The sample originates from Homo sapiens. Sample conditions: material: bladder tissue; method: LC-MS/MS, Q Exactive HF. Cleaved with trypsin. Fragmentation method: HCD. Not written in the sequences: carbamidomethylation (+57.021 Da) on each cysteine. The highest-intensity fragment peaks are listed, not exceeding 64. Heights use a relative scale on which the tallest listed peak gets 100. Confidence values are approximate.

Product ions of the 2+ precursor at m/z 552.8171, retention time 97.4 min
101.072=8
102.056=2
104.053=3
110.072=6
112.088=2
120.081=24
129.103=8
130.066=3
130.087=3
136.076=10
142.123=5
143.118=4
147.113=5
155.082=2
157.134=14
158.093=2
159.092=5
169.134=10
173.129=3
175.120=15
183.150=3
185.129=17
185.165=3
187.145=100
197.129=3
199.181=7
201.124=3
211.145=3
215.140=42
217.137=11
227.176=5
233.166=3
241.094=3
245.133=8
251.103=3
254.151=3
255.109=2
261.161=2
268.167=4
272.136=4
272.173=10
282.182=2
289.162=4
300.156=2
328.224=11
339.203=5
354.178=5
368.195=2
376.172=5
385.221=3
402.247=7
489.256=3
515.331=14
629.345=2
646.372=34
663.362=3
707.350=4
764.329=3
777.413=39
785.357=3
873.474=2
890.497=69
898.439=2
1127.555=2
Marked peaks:
  175.120 y1 +R
  289.162 y2 +N
  402.247 y3 +L
  515.331 y4 +L
  646.372 y5 +M
  777.413 y6 +M
  890.497 y7 +L
  215.140 b2 +TI
  328.224 b3 +L
  158.093 y1-NH3
  272.136 y2-NH3
  385.221 y3-NH3
  629.345 y5-NH3
  873.474 y7-NH3
  197.129 b2-H2O
  187.145 a2
  199.181 int. IL-CO
  217.137 int. LM-CO
  227.176 int. IL
  245.133 int. LM
  376.172 int. LMM
  489.256 int. ILMM
  104.053 imm M
  112.088 imm R-NH3
What it could be: {"TILMMLLNR": "high"}
Molecular formula: C48H89N13O12S2 | Calculated mass: 1103.6195 Da | Error: +0.1 ppm | Precursor neutral mass: 1103.620 Da | Order not shown by the fragments: T1-I2